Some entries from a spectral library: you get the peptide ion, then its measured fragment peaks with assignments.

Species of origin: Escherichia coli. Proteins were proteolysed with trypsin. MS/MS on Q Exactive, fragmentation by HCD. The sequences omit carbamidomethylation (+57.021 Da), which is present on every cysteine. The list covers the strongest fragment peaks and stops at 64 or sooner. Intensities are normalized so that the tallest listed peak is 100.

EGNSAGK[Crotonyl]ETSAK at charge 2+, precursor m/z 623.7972
ion 102.055: 8 = a(1), ion 110.072: 3, ion 129.102: 15 = y(1)-H2O, ion 130.086: 10 = y(1)-NH3, ion 131.082: 5
ion 141.066: 3, ion 147.113: 18 = y(1), ion 152.107: 33, ion 156.076: 2, ion 157.061: 7
ion 159.076: 10 = a(2), ion 167.044: 2, ion 169.061: 25 = b(2)-H2O, ion 169.134: 2, ion 172.072: 6 = int GN
ion 174.087: 3 = int NS-CO, ion 175.120: 2, ion 184.073: 3 = int NS-H2O, ion 187.071: 13 = b(2), ion 202.082: 8 = int NS
ion 218.150: 15 = y(2), ion 228.099: 2, ion 238.081: 6, ion 254.151: 7 = int GK[Crotonyl], ion 255.108: 3
ion 259.105: 2 = int GNS, ion 283.104: 26 = b(3)-H2O, ion 301.114: 9 = b(3), ion 305.183: 24 = y(3), ion 313.114: 2
ion 324.129: 3, ion 325.114: 12, ion 325.186: 2 = int AGK[Crotonyl], ion 342.141: 9, ion 352.125: 43
ion 353.111: 2, ion 370.136: 24 = b(4)-H2O, ion 378.141: 6, ion 383.192: 10 = int GK[Crotonyl]E, ion 395.168: 3
ion 396.151: 18, ion 406.229: 34 = y(4), ion 423.162: 9, ion 430.731: 2, ion 441.169: 3 = b(5)-H2O
ion 454.224: 2, ion 464.741: 3 = y(9)-H2O^2, ion 481.166: 3, ion 495.207: 3, ion 499.252: 2
ion 517.264: 9 = y(5)-H2O, ion 523.248: 2, ion 535.273: 26 = y(5), ion 606.285: 2, ion 642.314: 3
ion 731.393: 13 = y(6), ion 770.400: 8 = y(7)-H2O, ion 788.415: 100 = y(7), ion 841.443: 2 = y(8)-H2O, ion 859.451: 40 = y(8)
ion 928.475: 3 = y(9)-H2O, ion 946.485: 25 = y(9), ion 1060.505: 3, ion 1168.333: 2
Estimated probability: 0.99

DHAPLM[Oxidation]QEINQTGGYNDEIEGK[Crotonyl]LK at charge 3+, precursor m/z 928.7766
ion 101.072: 20 = Imm-Q, ion 102.056: 12 = Imm-E, ion 110.072: 13 = Imm-H, ion 129.102: 20 = y(1)-H2O, ion 130.087: 18 = y(1)-NH3
ion 132.077: 18, ion 136.076: 54 = Imm-Y, ion 147.113: 28 = y(1), ion 152.107: 80, ion 193.097: 9
ion 212.103: 10 = int QT-H2O, ion 225.099: 9 = a(2), ion 226.082: 15, ion 230.077: 9 = int ND, ion 230.114: 11 = int QT
ion 243.109: 32 = int NQ, ion 253.093: 100 = b(2), ion 254.150: 15 = int GK[Crotonyl], ion 258.109: 16 = int QE, ion 260.197: 38 = y(2)
ion 276.102: 9 = int M[Oxidation]Q, ion 278.114: 12 = int YN, ion 306.121: 13 = b(3)-H2O, ion 324.130: 99 = b(3), ion 326.144: 9 = int NQT-H2O
ion 327.130: 11, ion 341.153: 11 = b(6)^2, ion 344.158: 10 = int NQT, ion 358.180: 19 = int PLM[Oxidation], ion 365.183: 11 = int EGK[Crotonyl]-H2O
ion 383.196: 19 = int EGK[Crotonyl], ion 456.317: 16 = y(3), ion 469.707: 33 = b(8)^2, ion 486.238: 10 = int PLM[Oxidation]Q, ion 513.340: 83 = y(4)
ion 534.267: 33 = b(5), ion 615.281: 26 = int PLM[Oxidation]QE, ion 624.372: 12 = y(5)-H2O, ion 642.383: 83 = y(5), ion 647.293: 13 = b(11)^2
ion 681.302: 40 = b(6), ion 698.319: 10, ion 728.365: 12 = int PLM[Oxidation]QEI, ion 755.466: 38 = y(6), ion 798.428: 12
ion 799.412: 11, ion 801.396: 11 = y(14)-H2O^2, ion 809.363: 25 = b(7), ion 866.494: 9 = y(7)-H2O, ion 884.512: 28 = y(7)
ion 938.406: 65 = b(8), ion 999.537: 41 = y(8), ion 1051.490: 45 = b(9), ion 1096.543: 11 = y(9)-NH3, ion 1101.530: 9 = b(10)-CH4SO
ion 1113.581: 59 = y(9), ion 1165.535: 17 = b(10), ion 1166.532: 18 = b(10) iso1, ion 1276.631: 18 = y(10), ion 1293.581: 13 = b(11)
ion 1333.670: 28 = y(11), ion 1390.688: 72 = y(12), ion 1491.737: 37 = y(13), ion 1493.702: 9
Estimated probability: 0.99

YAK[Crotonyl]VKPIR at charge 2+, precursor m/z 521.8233
ion 102.055: 5, ion 110.072: 6, ion 112.087: 2 = Imm-R-NH3, ion 116.071: 2, ion 120.081: 4
ion 129.102: 11, ion 130.050: 2, ion 130.086: 4, ion 136.076: 40 = Imm-Y, ion 141.102: 10
ion 147.076: 2, ion 147.113: 6, ion 152.107: 100, ion 155.082: 2, ion 158.093: 3 = y(1)-NH3
ion 167.056: 2, ion 169.097: 9, ion 169.134: 13, ion 171.150: 3, ion 173.092: 3
ion 175.119: 29 = y(1), ion 199.072: 2, ion 201.087: 2, ion 207.113: 27 = a(2), ion 227.067: 2
ion 228.171: 3 = int VK, ion 235.108: 9 = b(2), ion 246.181: 6, ion 252.134: 5, ion 256.093: 4
ion 266.077: 4, ion 268.166: 10 = int AK[Crotonyl], ion 268.202: 10 = int K[Crotonyl]V-CO, ion 270.145: 4, ion 272.172: 9
ion 277.117: 3, ion 284.089: 2, ion 296.198: 5 = int K[Crotonyl]V, ion 299.062: 4, ion 301.059: 4
ion 339.239: 2 = int KPI, ion 367.236: 5 = int AK[Crotonyl]V, ion 368.230: 5 = y(3)-NH3, ion 371.241: 2, ion 385.256: 36 = y(3)
ion 404.774: 41 = y(6)^2, ion 431.229: 43 = b(3), ion 432.206: 4, ion 433.199: 3, ion 440.293: 38 = y(7)^2
ion 496.329: 2 = y(4)-NH3, ion 500.283: 4, ion 504.307: 2, ion 513.352: 42 = y(4), ion 530.297: 2 = b(4)
ion 599.349: 3, ion 612.420: 56 = y(5), ion 628.324: 7, ion 661.389: 4, ion 808.541: 29 = y(6)
ion 875.523: 4, ion 879.579: 11 = y(7), ion 946.556: 3, ion 1021.510: 4
Estimated probability: 0.99

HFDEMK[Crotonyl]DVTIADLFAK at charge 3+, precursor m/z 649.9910
ion 104.053: 2 = Imm-M, ion 110.072: 16 = Imm-H, ion 120.081: 10 = Imm-F, ion 129.102: 9 = y(1)-H2O, ion 130.086: 4 = y(1)-NH3
ion 136.076: 2, ion 147.113: 8 = y(1), ion 152.107: 100, ion 157.134: 2 = int IA-CO, ion 169.134: 5
ion 183.113: 3 = y(3)^2, ion 185.128: 2 = int IA, ion 187.108: 9, ion 187.144: 13 = int TI-CO, ion 197.165: 2
ion 200.139: 2 = y(2)-H2O, ion 201.124: 11 = y(2)-NH3, ion 215.139: 6 = int TI, ion 218.150: 10 = y(2), ion 225.159: 2
ion 229.118: 4 = int DL, ion 257.140: 7 = a(2), ion 261.158: 3 = int LF, ion 266.150: 2, ion 285.135: 16 = b(2)
ion 298.140: 4 = int DVT-H2O, ion 300.155: 11 = int IAD, ion 312.155: 12 = int K[Crotonyl]D, ion 316.150: 4 = int DVT, ion 365.218: 14 = y(3)
ion 382.151: 5 = b(3)-H2O, ion 392.145: 2 = int FDE, ion 400.162: 7 = b(3), ion 401.206: 4 = int TIAD, ion 419.230: 2
ion 424.219: 3, ion 428.686: 4 = b(6)^2, ion 443.195: 2 = int MK[Crotonyl]D, ion 447.224: 5 = int ADLF, ion 478.303: 11 = y(4)
ion 486.199: 3 = b(7)^2, ion 496.276: 3, ion 514.292: 2, ion 518.262: 3, ion 529.205: 13 = b(4)
ion 530.200: 3, ion 577.247: 2 = b(9)-H2O^2, ion 584.246: 4, ion 586.258: 4 = b(9)^2, ion 593.329: 9 = y(5)
ion 632.248: 4 = a(5), ion 643.344: 2, ion 659.259: 4, ion 660.246: 19 = b(5), ion 664.367: 28 = y(6)
ion 677.271: 31, ion 777.451: 16 = y(7), ion 856.363: 11 = b(6), ion 878.499: 25 = y(8), ion 971.393: 29 = b(7)
ion 977.569: 4 = y(9), ion 1070.464: 3 = b(8), ion 1092.595: 5 = y(10), ion 1153.501: 5 = b(9)-H2O
Estimated probability: 0.99